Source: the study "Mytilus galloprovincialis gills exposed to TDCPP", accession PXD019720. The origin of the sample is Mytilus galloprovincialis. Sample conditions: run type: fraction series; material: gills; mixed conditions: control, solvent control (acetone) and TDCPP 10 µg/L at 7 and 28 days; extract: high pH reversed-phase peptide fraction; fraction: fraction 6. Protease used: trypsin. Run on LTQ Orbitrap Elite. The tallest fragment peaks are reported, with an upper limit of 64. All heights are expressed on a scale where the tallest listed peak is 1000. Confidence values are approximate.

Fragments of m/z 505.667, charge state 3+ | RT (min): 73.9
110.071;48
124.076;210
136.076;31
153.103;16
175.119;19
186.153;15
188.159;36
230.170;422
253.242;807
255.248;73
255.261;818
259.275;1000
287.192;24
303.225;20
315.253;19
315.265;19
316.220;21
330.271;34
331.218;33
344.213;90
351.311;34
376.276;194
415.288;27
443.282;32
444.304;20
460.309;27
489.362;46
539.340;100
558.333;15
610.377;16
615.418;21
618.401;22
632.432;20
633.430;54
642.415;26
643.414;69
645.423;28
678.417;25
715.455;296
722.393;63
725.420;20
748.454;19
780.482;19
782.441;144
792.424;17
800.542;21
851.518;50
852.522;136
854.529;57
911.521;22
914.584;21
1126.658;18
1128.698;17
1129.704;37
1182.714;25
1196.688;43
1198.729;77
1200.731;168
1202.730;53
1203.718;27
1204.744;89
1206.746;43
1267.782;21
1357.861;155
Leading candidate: [TMT6plex]-NVK[TMT6plex]PEIK[TMT6plex] (0.90)
Modified residues: a TMT 6/10/11-plex tag on the N-terminus, a TMT 6/10/11-plex tag on K3 and a TMT 6/10/11-plex tag on K7
Precursor neutral mass: 1513.979 Da
Peak annotations:
cleaved tag 230.17
a1 316.22
b1 344.21
y1 376.28
a2 415.29
b2 443.28
y2 489.36
y3 618.40
y4 715.46
b3 800.54